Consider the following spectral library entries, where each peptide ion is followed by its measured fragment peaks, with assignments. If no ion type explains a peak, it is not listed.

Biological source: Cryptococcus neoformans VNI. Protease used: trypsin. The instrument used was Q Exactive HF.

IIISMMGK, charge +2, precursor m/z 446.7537
86.097 Th, 100 [imm. L/I]
199.181 Th, 70 [a2]
666.331 Th, 38 [y6]
227.175 Th, 26 [b2]
553.247 Th, 11 [y5]
147.113 Th, 7 [y1]
129.102 Th, 7 [y1-H2O]
335.174 Th, 7 [y3]
204.134 Th, 6 [y2]
779.414 Th, 5 [y7]
186.124 Th, 4 [y2-H2O]
201.123 Th, 4 [internal IS]
466.215 Th, 4 [y4]
84.081 Th, 4 [imm. K-NH3]
332.163 Th, 3 [internal ISM]
130.086 Th, 2 [y1-NH3]
104.053 Th, 2 [imm. M]
314.153 Th, 2 [internal ISM-H2O]
60.045 Th, 2 [imm. S]
173.128 Th, 2 [internal IS-CO]
P(correct): 0.99

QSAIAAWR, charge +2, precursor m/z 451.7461
86.097 Th, 100 [imm. L/I]
503.273 Th, 99 [y4]
442.741 Th, 91 [prec-H2O++]
432.236 Th, 39 [y3]
616.357 Th, 22 [y5]
687.394 Th, 20 [y6]
383.192 Th, 18 [b4-NH3]
101.071 Th, 18 [a1]
216.098 Th, 17 [b2]
198.087 Th, 16 [b2-H2O]
175.119 Th, 16 [y1]
361.198 Th, 15 [y2]
157.134 Th, 12 [internal AI-CO]
188.103 Th, 10 [a2]
287.135 Th, 9 [b3]
269.125 Th, 8 [b3-H2O]
84.045 Th, 7 [imm. Q-NH3]
454.229 Th, 7 [b5-NH3]
185.129 Th, 6 [internal AI]
199.072 Th, 6 [b2-NH3]
774.427 Th, 5 [y7]
382.209 Th, 5 [b4-H2O]
308.682 Th, 4 [y5++]
270.109 Th, 4 [b3-NH3]
344.172 Th, 3 [y2-NH3]
524.280 Th, 2 [b6-H2O]
400.220 Th, 2 [b4]
P(correct): 0.99

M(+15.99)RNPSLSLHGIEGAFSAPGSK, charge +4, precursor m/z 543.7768
120.081 Th, 100 [imm. F]
86.097 Th, 56 [imm. L/I]
388.218 Th, 55 [y4]
546.287 Th, 38 [y6]
459.255 Th, 16 [y5]
740.371 Th, 15 [b14++]
70.066 Th, 13 [imm. P]
704.852 Th, 13 [b13++]
347.181 Th, 8 [y7++]
693.356 Th, 8 [y7]
60.045 Th, 7 [imm. S]
194.613 Th, 7 [y4++]
555.278 Th, 6 [b10++]
129.102 Th, 6 [y1-H2O]
159.076 Th, 5 [internal SA]
235.108 Th, 5 [internal FS]
147.112 Th, 5 [y1]
418.186 Th, 5 [b3]
217.097 Th, 5 [internal FS-H2O]
131.081 Th, 5 [internal SA-CO]
611.821 Th, 4 [b11++]
110.071 Th, 4 [imm. H]
370.208 Th, 4 [y4-H2O]
102.055 Th, 4 [imm. E]
207.112 Th, 4 [internal FS-CO]
291.166 Th, 3 [y3]
676.342 Th, 3 [b12++]
234.144 Th, 3 [y2]
242.113 Th, 2 [internal PGS]
301.639 Th, 2 [b5++]
602.272 Th, 2 [b5]
292.634 Th, 2 [b5-H2O++]
169.097 Th, 2 [internal AP]
84.045 Th, 2 [imm. E-H2O]
338.177 Th, 2 [y7-H2O++]
171.113 Th, 2 [internal GI]
84.081 Th, 2 [imm. K-NH3]
584.259 Th, 2 [b5-H2O]
P(correct): 0.99

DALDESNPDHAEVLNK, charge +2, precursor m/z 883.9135
261.155 Th, 100 [y2]
374.240 Th, 75 [y3]
129.102 Th, 59 [y1-H2O]
86.097 Th, 55 [imm. L/I]
147.113 Th, 54 [y1]
473.308 Th, 42 [y4]
415.182 Th, 39 [b4]
187.071 Th, 37 [b2]
544.224 Th, 28 [b5]
244.129 Th, 23 [y2-NH3]
243.146 Th, 19 [y2-H2O]
676.825 Th, 18 [y12++]
84.081 Th, 17 [imm. K-NH3]
300.156 Th, 16 [b3]
130.086 Th, 13 [y1-NH3]
602.349 Th, 13 [y5]
245.077 Th, 11 [internal DE]
673.387 Th, 11 [y6]
P(correct): 0.99